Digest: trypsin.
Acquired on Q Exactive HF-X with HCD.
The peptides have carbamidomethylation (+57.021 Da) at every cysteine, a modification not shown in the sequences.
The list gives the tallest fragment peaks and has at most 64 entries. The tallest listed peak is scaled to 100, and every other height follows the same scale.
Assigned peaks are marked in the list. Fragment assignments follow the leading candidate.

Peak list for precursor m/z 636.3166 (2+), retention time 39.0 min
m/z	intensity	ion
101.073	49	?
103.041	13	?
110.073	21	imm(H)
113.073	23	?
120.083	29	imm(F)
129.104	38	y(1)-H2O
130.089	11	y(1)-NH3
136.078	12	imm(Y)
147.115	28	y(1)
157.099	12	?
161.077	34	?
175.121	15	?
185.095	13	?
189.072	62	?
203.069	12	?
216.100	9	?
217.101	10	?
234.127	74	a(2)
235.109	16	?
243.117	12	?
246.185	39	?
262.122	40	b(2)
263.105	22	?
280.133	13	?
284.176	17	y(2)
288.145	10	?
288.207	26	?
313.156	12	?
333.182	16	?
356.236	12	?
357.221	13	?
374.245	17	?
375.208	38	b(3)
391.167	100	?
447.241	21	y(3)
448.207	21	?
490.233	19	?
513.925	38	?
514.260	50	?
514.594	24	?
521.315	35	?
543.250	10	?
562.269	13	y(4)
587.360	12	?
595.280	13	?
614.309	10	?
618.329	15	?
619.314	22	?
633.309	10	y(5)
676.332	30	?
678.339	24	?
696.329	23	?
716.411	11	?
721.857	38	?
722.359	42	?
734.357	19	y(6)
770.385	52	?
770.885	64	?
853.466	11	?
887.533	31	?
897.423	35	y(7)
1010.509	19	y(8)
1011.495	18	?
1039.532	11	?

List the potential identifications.
NFLYTAN(+0.98)YHK
Probability: 0.99

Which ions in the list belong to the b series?
b2 and b3.

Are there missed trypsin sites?
No missed cleavages.

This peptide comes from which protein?
Lactonase family protein (MX635_10075, A0AAW8RBE3, Carnobacterium divergens), residues 100 to 109 (shared; other genes: 1).